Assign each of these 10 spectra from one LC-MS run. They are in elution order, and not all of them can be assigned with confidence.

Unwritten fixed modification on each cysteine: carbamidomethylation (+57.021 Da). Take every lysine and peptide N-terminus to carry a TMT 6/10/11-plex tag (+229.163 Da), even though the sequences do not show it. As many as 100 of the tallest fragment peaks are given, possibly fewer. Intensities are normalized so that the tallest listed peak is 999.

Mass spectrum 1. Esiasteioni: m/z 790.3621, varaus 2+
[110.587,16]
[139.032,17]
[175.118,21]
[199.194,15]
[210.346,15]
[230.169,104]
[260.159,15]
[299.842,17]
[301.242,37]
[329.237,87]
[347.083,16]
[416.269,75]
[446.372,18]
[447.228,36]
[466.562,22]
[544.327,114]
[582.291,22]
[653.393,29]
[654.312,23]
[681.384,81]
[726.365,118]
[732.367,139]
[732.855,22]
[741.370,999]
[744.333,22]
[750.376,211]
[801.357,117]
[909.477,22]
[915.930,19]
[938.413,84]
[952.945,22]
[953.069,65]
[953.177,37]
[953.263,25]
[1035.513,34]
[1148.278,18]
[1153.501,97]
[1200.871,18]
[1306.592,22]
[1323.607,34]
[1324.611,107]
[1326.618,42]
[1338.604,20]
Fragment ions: y1 at 175.12, whole tag at 230.17, a1 at 301.24, b1 at 329.24, b2 at 416.27, y5 at 447.23, b3 at 544.33, b12-H3PO4++ at 582.29, a4 at 653.39, b14-H3PO4++ at 654.31, b4 at 681.38, prec-H3PO4++ at 741.37, y10-H3PO4 at 744.33, y11-H3PO4 at 801.36, b8 at 909.48, y12-H3PO4 at 938.41, b10-H3PO4 at 1035.51, y14-H3PO4 at 1153.50
Match: VSQHGGGGGS[Phospho]AGSGR
Reliability: 0.98
PTMs: phosphorylation on S10
Theoretical neutral mass: 1578.7103 Da
Share of listed intensity explained: 65%
Species: Chlamydomonas reinhardtii
Precursor neutral mass: 1578.710 Da

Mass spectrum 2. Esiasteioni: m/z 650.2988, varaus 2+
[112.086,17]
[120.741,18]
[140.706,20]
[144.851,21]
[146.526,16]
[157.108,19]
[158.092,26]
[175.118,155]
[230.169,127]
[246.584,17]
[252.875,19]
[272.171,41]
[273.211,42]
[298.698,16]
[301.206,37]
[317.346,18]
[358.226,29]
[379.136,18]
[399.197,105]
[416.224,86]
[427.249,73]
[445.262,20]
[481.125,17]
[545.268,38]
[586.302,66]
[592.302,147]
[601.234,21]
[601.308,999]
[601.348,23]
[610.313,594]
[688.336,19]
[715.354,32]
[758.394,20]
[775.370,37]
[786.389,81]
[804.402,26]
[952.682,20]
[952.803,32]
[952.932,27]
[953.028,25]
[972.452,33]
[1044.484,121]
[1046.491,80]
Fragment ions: imm(R-NH3) at 112.09, y1-H2O at 157.11, y1-NH3 at 158.09, y1 at 175.12, whole tag at 230.17, a1 at 273.21, b1 at 301.21, b2 at 358.23, y4-NH3 at 399.20, y4 at 416.22, b3-H3PO4 at 427.25, y7 at 601.31, y8 at 688.34, b7-H3PO4 at 715.35, y9 at 775.37, b8-H3PO4 at 786.39
Match: AGS[Phospho]SSGGAPGSR
Reliability: 0.90
Not ruled out: AGSS[Phospho]SGGAPGSR (0.05)
The peaks do not settle the modification site.
PTMs: phosphorylation on S3
Theoretical neutral mass: 1298.5819 Da
Share of listed intensity explained: 55%
Species: Chlamydomonas reinhardtii
Precursor neutral mass: 1298.583 Da

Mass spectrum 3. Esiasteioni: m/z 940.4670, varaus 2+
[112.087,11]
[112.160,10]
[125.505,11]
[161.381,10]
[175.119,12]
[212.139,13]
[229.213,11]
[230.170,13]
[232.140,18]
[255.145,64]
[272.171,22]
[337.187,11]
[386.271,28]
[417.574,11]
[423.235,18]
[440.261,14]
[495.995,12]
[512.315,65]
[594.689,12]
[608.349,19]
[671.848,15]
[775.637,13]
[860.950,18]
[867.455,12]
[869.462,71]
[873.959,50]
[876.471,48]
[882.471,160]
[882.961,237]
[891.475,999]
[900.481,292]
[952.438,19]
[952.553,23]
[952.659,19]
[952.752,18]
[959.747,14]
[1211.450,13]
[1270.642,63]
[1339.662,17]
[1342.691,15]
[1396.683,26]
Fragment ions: imm(R-NH3) at 112.09, y1 at 175.12, whole tag at 230.17, y2-NH3 at 255.15, y2 at 272.17, int PAPA at 337.19, b1 at 386.27, y4-NH3 at 423.24, y4 at 440.26, b3-H3PO4 at 512.32, y6 at 608.35, b13-H3PO4++ at 671.85, prec-H3PO4++ at 891.48, y14 at 1270.64, y15-H3PO4 at 1339.66, b13-H3PO4 at 1342.69, y16-H3PO4 at 1396.68
Match: RGS[Phospho]SSGAATTSPAPAPR
Reliability: 0.85
Not ruled out: other (0.15)
PTMs: phosphorylation on S3
Theoretical neutral mass: 1878.9152 Da
Share of listed intensity explained: 56%
Species: Chlamydomonas reinhardtii
Precursor neutral mass: 1878.919 Da

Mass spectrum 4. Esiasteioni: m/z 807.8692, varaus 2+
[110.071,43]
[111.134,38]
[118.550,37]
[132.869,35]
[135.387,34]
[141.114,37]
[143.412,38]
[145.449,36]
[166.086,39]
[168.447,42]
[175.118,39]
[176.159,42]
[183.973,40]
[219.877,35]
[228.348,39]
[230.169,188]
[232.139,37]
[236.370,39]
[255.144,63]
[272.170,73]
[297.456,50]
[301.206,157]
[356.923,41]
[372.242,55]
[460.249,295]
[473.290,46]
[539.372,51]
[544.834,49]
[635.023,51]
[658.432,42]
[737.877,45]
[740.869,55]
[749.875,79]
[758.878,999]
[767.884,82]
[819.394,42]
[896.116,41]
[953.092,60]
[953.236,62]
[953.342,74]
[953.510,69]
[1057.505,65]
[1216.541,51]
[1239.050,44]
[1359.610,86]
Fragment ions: y1 at 175.12, whole tag at 230.17, y2-NH3 at 255.14, y2 at 272.17, b1 at 301.21, b2 at 372.24, y4 at 460.25, b3 at 473.29, prec-H3PO4++ at 758.88, b11-H3PO4 at 1057.51, y14-H3PO4 at 1216.54
Match: AATGS[Phospho]GAGSADSTPR
Reliability: 0.50
Not ruled out: AATGSGAGS[Phospho]ADSTPR (0.40)
The peaks do not settle the modification site.
Species: Chlamydomonas reinhardtii
Precursor neutral mass: 1613.724 Da

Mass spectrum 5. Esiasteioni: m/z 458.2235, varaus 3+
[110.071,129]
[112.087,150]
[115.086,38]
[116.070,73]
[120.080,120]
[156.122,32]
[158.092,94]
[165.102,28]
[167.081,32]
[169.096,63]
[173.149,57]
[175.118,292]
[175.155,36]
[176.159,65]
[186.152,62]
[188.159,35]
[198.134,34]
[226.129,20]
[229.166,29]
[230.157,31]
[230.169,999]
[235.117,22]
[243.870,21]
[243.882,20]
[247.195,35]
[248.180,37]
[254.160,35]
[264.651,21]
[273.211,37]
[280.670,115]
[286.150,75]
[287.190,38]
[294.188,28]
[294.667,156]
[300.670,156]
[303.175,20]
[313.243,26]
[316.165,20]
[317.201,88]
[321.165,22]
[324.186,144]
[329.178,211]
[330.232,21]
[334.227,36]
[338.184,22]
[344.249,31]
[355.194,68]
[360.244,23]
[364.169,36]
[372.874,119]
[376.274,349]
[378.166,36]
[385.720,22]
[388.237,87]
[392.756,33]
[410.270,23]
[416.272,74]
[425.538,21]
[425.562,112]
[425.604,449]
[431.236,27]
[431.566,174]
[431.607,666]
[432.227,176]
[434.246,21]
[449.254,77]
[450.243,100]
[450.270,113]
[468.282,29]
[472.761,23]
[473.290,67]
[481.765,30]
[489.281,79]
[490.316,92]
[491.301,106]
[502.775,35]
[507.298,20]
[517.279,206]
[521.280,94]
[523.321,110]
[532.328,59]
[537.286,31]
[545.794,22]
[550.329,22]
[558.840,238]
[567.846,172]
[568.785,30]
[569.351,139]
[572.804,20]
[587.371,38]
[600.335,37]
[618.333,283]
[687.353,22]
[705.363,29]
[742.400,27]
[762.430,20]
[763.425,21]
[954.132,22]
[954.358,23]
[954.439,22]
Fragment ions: imm(R-NH3) at 112.09, imm(F) at 120.08, y1-NH3 at 158.09, y1 at 175.12, whole tag at 230.17, y2-NH3 at 286.15, b3++ at 294.67, y2 at 303.18, int PAF at 316.17, b1 at 317.20, b4-H3PO4++ at 329.18, b4++ at 378.17, prec-H3PO4+++ at 425.56, b2 at 432.23, y3 at 450.24, y4 at 521.28, y5 at 618.33, y6-H3PO4 at 687.35
Match: SDRS[Phospho]PAFQR
Reliability: 0.99
PTMs: phosphorylation on S4
Theoretical neutral mass: 1371.6499 Da
Share of listed intensity explained: 35%
Species: Chlamydomonas reinhardtii
Precursor neutral mass: 1371.649 Da

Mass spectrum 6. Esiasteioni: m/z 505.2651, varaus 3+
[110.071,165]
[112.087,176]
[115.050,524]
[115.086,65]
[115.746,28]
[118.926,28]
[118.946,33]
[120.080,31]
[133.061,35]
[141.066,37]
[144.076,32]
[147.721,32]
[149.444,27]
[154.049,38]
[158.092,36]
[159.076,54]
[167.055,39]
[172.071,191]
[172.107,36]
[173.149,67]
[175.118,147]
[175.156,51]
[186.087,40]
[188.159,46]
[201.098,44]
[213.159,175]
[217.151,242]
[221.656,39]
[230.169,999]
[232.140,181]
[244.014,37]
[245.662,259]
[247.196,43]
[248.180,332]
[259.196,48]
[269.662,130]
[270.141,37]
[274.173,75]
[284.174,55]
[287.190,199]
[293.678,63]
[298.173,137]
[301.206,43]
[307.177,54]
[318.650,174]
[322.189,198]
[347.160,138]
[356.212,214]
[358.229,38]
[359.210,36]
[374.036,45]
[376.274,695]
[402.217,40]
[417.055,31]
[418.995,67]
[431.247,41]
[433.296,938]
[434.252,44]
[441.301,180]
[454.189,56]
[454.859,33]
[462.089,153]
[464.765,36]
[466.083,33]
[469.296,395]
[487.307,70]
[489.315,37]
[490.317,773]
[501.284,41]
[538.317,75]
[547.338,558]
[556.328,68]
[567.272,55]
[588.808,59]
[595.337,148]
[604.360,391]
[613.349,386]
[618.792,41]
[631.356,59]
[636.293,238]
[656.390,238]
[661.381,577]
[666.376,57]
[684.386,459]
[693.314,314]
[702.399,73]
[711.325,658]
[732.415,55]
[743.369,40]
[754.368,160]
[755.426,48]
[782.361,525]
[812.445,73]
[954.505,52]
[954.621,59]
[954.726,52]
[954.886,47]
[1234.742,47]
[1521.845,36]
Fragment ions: int GG at 115.05, int GGG at 172.07, int AGG at 186.09, y2++ at 217.15, whole tag at 230.17, y3++ at 245.66, a1 at 259.20, y4++ at 274.17, b1 at 287.19, b2-H3PO4 at 356.21, y1 at 376.27, y2 at 433.30, b2 at 454.19, b3-H3PO4 at 469.30, y3 at 490.32, y4 at 547.34, b4-H3PO4 at 556.33, b3 at 567.27, y5 at 604.36, b5-H3PO4 at 613.35, b4-H2O at 636.29, y6 at 661.38, b6-H3PO4 at 684.39, b5-H2O at 693.31, b5 at 711.33, y7 at 732.42, a6 at 754.37, b7-H3PO4 at 755.43, b6 at 782.36, b8-H3PO4 at 812.45
Match: GS[Phospho]ISGAAGGGGGK
Reliability: 0.99
PTMs: phosphorylation on S2
Theoretical neutral mass: 1512.7703 Da
Share of listed intensity explained: 67%
Species: Chlamydomonas reinhardtii
Precursor neutral mass: 1512.773 Da

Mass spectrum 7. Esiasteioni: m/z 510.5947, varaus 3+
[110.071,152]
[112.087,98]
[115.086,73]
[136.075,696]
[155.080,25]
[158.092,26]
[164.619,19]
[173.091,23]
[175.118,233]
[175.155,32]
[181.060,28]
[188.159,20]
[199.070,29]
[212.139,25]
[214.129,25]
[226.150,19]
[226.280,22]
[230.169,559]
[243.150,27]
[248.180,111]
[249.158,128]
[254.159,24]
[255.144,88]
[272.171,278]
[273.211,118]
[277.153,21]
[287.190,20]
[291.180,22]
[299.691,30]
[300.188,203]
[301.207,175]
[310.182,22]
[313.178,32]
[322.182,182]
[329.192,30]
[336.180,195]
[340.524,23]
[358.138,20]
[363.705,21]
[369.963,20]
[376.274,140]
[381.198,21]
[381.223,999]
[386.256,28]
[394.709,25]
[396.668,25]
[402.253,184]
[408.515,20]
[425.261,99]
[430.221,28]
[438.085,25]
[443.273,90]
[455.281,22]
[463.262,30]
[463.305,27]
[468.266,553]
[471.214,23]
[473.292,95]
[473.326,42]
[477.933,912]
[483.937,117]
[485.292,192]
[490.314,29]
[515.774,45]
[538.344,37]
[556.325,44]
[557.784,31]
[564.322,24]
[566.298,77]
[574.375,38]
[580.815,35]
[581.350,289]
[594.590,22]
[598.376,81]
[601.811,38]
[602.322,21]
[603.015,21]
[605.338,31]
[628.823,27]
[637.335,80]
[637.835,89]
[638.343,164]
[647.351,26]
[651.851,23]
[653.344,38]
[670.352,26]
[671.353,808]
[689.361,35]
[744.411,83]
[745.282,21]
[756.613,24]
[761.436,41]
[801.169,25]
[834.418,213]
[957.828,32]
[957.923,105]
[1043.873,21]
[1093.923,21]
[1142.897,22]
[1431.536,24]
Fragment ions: imm(R-NH3) at 112.09, imm(Y) at 136.08, int TA-H2O at 155.08, y1-NH3 at 158.09, int TA at 173.09, y1 at 175.12, int GR at 214.13, whole tag at 230.17, y4++ at 243.15, int YL-CO at 249.16, y2-H2O at 254.16, y2-NH3 at 255.14, y2 at 272.17, a1 at 273.21, int YL at 277.15, y5-NH3++ at 291.18, y5++ at 299.69, b1 at 301.21, y6++ at 381.22, b2 at 402.25, y7-NH3++ at 430.22, b3-H2O at 455.28, y4-NH3 at 468.27, b3 at 473.29, prec-H3PO4+++ at 477.93, y4 at 485.29, y9-H3PO4++ at 515.77, b4-H3PO4 at 556.33, y10-H3PO4++ at 566.30, b9-H3PO4++ at 580.82, y5-NH3 at 581.35, y5 at 598.38, b5-H3PO4 at 671.35, y6-NH3 at 744.41, y6 at 761.44, b6-H3PO4 at 834.42
Match: ATAT[Phospho]DYLGRPR
Reliability: 0.99
PTMs: phosphorylation on T4
Theoretical neutral mass: 1528.7602 Da
Share of listed intensity explained: 70%
Species: Chlamydomonas reinhardtii
Precursor neutral mass: 1528.762 Da

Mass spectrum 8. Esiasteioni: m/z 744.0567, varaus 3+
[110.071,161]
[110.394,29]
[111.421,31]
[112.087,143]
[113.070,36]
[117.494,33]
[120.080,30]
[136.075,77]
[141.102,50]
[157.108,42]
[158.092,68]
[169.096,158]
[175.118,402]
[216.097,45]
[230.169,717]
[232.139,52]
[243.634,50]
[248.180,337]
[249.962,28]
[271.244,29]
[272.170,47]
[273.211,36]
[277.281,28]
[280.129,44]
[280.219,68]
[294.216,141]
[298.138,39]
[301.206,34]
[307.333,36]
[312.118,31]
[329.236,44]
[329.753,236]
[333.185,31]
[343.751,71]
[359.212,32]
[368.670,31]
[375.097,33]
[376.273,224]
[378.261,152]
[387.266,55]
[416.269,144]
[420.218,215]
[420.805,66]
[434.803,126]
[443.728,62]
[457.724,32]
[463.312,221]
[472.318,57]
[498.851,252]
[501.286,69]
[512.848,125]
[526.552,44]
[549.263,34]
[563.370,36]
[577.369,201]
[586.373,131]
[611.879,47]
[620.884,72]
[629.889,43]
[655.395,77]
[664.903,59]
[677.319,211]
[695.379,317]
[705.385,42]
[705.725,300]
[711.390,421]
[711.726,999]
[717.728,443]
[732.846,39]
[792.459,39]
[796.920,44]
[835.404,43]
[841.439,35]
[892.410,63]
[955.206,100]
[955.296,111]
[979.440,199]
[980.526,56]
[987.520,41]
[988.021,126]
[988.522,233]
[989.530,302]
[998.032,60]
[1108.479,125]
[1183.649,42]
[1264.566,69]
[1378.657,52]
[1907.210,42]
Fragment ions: imm(R-NH3) at 112.09, y1-H2O at 157.11, y1-NH3 at 158.09, y1 at 175.12, whole tag at 230.17, y2 at 232.14, b1++ at 294.22, y3 at 333.19, b2++ at 343.75, b3-H3PO4++ at 378.26, y4 at 420.22, b4-H3PO4++ at 434.80, b5-H3PO4++ at 463.31, b6-H3PO4++ at 512.85, y5 at 549.26, b7-H3PO4++ at 577.37, b8-H3PO4++ at 620.88, y7 at 677.32, prec-H3PO4+++ at 711.39, prec-H3PO4+++ isotope at 711.73, b12-H3PO4++ at 792.46, b11-H2O++ at 796.92, b12++ at 841.44, y9 at 892.41, y10 at 979.44, y11 at 1108.48, y13 at 1264.57
Match: KVS[Phospho]LGVESSQGAESTGR
Reliability: 0.99
PTMs: phosphorylation on S3
Theoretical neutral mass: 2229.1408 Da
Share of listed intensity explained: 47%
Species: Chlamydomonas reinhardtii
Precursor neutral mass: 2229.148 Da

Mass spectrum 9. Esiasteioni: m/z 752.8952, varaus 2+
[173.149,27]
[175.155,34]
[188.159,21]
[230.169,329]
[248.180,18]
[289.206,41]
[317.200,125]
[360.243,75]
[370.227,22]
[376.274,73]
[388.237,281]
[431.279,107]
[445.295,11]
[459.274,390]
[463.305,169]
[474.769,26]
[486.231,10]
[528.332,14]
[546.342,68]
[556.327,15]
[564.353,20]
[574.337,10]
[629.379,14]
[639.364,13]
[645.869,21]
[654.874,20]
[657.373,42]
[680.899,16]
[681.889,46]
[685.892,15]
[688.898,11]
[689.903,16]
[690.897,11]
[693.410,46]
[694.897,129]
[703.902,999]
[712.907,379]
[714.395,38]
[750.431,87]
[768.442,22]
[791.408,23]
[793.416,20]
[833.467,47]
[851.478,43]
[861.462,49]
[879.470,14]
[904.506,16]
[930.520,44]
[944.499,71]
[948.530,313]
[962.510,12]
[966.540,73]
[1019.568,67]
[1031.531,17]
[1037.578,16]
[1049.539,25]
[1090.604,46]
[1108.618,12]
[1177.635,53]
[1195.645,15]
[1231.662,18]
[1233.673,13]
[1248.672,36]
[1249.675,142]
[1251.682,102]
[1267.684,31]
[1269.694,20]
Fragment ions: whole tag at 230.17, a1 at 289.21, b1 at 317.20, a2 at 360.24, b2-H2O at 370.23, y1 at 376.27, b2 at 388.24, a3 at 431.28, y2-H2O at 445.30, b3 at 459.27, y2 at 463.31, y7-H3PO4++ at 474.77, a4 at 528.33, y3-H3PO4 at 546.34, b4 at 556.33, a5 at 629.38, b5-H2O at 639.36, b5 at 657.37, y4-H3PO4 at 693.41, prec-H3PO4++ at 703.90, b6 at 714.40, y5-H3PO4 at 750.43, a7 at 833.47, y6-H3PO4 at 851.48, b7 at 861.46, b8-H3PO4 at 944.50, y7-H3PO4 at 948.53, y8-H3PO4 at 1019.57, b9-H3PO4 at 1031.53, y9-H3PO4 at 1090.60
Match: SAAPTGFT[Phospho]SK
Reliability: 0.85
Not ruled out: SAAPTGFTS[Phospho]K (0.10)
The peaks do not settle the modification site.
PTMs: phosphorylation on T8
Theoretical neutral mass: 1503.7740 Da
Share of listed intensity explained: 71%
Species: Chlamydomonas reinhardtii
Precursor neutral mass: 1503.776 Da

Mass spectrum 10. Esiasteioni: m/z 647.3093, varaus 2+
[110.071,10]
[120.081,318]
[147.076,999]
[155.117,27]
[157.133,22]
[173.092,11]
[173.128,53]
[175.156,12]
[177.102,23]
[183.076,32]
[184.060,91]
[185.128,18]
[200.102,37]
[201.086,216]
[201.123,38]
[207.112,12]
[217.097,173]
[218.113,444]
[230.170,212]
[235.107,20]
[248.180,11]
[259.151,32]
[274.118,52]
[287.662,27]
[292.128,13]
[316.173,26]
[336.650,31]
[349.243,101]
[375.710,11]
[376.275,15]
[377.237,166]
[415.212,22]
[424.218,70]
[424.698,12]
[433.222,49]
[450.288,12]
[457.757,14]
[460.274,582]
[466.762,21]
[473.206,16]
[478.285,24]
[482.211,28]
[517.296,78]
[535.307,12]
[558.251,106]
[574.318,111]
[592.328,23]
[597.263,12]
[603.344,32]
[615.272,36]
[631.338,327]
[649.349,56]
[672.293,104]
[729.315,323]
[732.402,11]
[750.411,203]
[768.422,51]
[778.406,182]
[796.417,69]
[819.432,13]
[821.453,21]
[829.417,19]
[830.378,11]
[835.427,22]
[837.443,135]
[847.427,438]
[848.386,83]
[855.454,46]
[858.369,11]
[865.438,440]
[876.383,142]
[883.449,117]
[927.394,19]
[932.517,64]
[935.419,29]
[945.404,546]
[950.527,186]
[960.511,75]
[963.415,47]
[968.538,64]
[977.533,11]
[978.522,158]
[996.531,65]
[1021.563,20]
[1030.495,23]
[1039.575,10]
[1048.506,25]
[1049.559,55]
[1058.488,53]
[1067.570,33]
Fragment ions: imm(F) at 120.08, y1 at 147.08, int LA-CO at 157.13, int SL-CO at 173.13, int LA at 185.13, y2-H2O at 200.10, y2-NH3 at 201.09, int SL at 201.12, int FS-CO at 207.11, int FS-H2O at 217.10, y2 at 218.11, whole tag at 230.17, int FS at 235.11, int GFS-H2O at 274.12, int GFS at 292.13, a1 at 349.24, b1 at 377.24, b2-H3PO4 at 460.27, b3-H3PO4 at 517.30, b2 at 558.25, b4-H3PO4 at 574.32, b3-H2O at 597.26, b3 at 615.27, b5-H3PO4 at 631.34, b4 at 672.29, b5 at 729.32, b6-H3PO4 at 778.41, a6 at 848.39, b6-H2O at 858.37, b7-H3PO4 at 865.44, b6 at 876.38, a7 at 935.42, b7-H2O at 945.40, b7 at 963.42, b8-H3PO4 at 978.52, b9-H3PO4 at 1049.56, b8-H2O at 1058.49
Match: FT[Phospho]GGGFSLAQ
Reliability: 0.99
PTMs: phosphorylation on T2
Theoretical neutral mass: 1292.6005 Da
Share of listed intensity explained: 72%
Species: Chlamydomonas reinhardtii
Precursor neutral mass: 1292.604 Da

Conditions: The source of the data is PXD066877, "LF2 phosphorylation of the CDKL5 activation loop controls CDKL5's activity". The sample originates from Chlamydomonas reinhardtii. Sample conditions: method: TMT 6-plex, Q Exactive Plus. The protease here was trypsin. Fragmentation technique: HCD.